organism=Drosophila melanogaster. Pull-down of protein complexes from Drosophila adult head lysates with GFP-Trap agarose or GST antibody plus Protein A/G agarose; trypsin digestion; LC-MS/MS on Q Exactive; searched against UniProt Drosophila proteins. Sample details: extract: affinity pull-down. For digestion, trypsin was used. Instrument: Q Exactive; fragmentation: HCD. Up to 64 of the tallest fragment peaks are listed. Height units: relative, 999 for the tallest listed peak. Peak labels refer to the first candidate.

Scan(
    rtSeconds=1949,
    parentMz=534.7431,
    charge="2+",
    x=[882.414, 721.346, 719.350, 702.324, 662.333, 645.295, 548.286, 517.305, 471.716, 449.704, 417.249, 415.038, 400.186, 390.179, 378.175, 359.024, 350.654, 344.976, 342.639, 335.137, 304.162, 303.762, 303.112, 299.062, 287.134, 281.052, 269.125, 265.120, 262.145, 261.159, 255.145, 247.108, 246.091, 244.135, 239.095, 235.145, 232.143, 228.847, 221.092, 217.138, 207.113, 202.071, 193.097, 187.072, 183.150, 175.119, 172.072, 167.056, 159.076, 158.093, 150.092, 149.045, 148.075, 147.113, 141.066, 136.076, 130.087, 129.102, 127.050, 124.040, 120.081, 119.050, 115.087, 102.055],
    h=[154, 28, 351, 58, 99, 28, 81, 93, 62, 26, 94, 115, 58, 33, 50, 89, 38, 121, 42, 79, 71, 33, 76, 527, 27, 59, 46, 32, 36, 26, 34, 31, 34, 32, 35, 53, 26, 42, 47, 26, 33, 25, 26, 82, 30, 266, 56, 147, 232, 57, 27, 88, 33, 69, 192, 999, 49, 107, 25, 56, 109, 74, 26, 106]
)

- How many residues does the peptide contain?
  9 residues.

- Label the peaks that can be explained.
  175.119 is y1 +R, 304.162 is y2 +E, 417.249 is y3 +I, 548.286 is y4 +M, 662.333 is y5 +N, 719.350 is y6 +G, 882.414 is y7 +Y, 187.072 is b2 +GE, 158.093 is y1-NH3, 287.134 is y2-NH3, 645.295 is y5-NH3, 702.324 is y6-NH3, 159.076 is a2, 172.072 is internal GN, 193.097 is internal YG-CO, 221.092 is internal YG, 246.091 is internal NM, 303.112 is internal GNM, 335.137 is internal YGN, 102.055 is imm(E), 136.076 is imm(Y)

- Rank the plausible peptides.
  GEYGNMIER [99%]

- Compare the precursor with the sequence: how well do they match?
  The expected m/z is 534.7426, making the error +1.0 ppm.

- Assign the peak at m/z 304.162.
  The ion y2 gives the peak at m/z 304.162; it corresponds to the last 2 residues (ER), charge 1+.